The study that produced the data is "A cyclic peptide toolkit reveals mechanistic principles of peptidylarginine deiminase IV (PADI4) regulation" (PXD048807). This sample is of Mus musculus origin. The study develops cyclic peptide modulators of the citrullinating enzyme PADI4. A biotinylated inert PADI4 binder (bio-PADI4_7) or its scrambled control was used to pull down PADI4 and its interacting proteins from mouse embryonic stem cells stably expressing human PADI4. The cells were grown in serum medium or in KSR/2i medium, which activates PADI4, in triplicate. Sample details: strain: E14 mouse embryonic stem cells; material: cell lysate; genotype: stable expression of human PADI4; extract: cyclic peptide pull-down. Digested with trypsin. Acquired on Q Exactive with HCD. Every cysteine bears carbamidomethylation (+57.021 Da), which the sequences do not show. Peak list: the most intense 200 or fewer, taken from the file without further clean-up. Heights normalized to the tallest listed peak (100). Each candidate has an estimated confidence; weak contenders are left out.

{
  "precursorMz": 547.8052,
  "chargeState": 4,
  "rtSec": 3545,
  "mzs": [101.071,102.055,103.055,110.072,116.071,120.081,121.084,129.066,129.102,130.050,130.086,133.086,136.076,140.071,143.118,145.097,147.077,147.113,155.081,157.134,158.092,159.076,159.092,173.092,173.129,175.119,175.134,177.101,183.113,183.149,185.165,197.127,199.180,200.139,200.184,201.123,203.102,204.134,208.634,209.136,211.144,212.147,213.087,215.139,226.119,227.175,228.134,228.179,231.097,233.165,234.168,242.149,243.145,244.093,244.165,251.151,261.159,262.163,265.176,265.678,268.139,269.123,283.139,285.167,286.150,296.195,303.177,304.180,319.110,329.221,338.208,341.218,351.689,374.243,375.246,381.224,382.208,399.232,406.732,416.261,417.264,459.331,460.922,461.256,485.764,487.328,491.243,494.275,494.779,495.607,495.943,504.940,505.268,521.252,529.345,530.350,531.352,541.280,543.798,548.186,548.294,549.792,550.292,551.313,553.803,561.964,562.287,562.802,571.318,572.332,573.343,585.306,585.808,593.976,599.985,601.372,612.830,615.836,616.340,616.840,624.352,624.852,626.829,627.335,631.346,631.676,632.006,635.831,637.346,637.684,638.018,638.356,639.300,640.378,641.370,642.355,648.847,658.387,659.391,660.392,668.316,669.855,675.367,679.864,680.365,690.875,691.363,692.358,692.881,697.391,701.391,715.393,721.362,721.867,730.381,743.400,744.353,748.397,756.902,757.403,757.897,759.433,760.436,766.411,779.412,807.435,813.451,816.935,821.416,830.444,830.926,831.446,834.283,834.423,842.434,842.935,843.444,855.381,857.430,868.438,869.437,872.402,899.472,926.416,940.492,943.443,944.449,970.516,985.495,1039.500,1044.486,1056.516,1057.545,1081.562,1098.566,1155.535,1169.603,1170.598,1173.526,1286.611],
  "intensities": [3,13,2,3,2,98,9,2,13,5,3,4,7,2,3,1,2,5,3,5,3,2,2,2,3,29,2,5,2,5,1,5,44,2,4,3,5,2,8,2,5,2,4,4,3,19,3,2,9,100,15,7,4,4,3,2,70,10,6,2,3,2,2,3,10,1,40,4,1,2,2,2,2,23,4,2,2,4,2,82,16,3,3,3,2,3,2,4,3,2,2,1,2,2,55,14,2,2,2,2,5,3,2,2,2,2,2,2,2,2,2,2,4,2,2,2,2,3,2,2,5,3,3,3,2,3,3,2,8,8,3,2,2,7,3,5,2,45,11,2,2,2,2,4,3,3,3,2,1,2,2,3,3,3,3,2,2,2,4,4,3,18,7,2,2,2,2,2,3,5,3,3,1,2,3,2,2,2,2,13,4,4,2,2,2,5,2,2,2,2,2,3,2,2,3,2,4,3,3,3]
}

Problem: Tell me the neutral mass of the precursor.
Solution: Computed: 2187.192 Da. Method: (m/z − 1.00728) × 4.

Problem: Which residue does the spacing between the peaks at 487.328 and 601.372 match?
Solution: Subtraction gives 114.044, which matches the residue mass of asparagine (N) (114.043).

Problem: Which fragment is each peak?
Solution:
ion	m/z
y1	175.119
y2	303.177
y3	416.261
y3^2	208.634
y4	529.345
y4^2	265.176
y5	658.387
y6	759.433
b2	261.159
b3	374.243
b4	487.328
b5	601.372
b10^2	615.836
b11^2	679.864
b12^2	715.393
y1-NH3	158.092
y2-H2O	285.167
y2-NH3	286.150
y3-NH3	399.232
y5-H2O	640.378
y7-NH3	813.451
y7-H2O^2	406.732
y12-H2O^2	721.362
y14-H2O^2	842.434
y15-NH3^2	899.472
b13-H2O^2	756.902
a2	233.165
a4	459.331
int. AT-CO	145.097
int. AT-H2O	155.081
int. AT	173.092
int. LL-CO	199.180
int. IN-CO	200.139
int. TE-CO	203.102
int. TE-H2O	213.087
int. LL	227.175
int. IN	228.134
int. TE	231.097
int. LQ	242.149
int. NK	243.145
int. DQ	244.093
int. LIN	341.218
immonium Q	101.071
immonium E	102.055
immonium F	120.081
immonium F iso1	121.084
int. LL-CO iso1	200.184
y3^2 iso1	209.136
int. LL iso1	228.179
a2 iso1	234.168
b2 iso1	262.163
y4^2 iso1	265.678
y2 iso1	304.180
b3 iso1	375.246
y3 iso1	417.264
y4 iso1	530.350
y4 iso2	531.352
b10^2 iso1	616.340
b10^2 iso2	616.840
y5 iso1	659.391
y5 iso2	660.392
b11^2 iso1	680.365
y12-H2O^2 iso1	721.867
b13-H2O^2 iso1	757.403
y6 iso1	760.436
y14-H2O^2 iso1	842.935

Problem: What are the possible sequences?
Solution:
1) FLLINKKEEDQATEILQR (confidence 0.99)

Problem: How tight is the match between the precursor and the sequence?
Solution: Error in ppm: +0.8 (calculated m/z 547.8048).

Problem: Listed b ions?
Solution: b2, b3, b4, b5, b10, b11 and b12.

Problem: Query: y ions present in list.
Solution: y1, y2, y3, y4, y5 and y6.